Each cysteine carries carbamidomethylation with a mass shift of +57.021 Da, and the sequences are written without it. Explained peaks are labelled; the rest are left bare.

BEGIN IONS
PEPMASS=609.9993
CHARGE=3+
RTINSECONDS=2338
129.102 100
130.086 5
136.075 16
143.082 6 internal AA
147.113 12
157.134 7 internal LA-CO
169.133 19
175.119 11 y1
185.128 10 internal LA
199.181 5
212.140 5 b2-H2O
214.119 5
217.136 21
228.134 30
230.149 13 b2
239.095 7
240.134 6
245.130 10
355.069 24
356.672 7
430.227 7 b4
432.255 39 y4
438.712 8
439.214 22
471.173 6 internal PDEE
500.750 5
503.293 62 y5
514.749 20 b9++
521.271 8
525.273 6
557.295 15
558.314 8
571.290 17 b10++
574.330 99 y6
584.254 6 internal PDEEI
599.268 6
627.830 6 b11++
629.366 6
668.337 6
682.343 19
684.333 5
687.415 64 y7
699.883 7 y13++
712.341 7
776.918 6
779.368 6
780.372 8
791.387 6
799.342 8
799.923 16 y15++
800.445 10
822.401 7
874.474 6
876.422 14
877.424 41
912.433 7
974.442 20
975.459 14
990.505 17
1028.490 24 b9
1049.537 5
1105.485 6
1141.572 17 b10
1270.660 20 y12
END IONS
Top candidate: TKAEKPDEEILAAGISR
Posterior probability: 0.99
Precursor mass error: +1.2 ppm; Intensity explained: 45%; Bond coverage: 9 of 16; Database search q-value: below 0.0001

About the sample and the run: Taxon: Nasonia vitripennis. The digest was prepared with trypsin. Run on Q Exactive HF.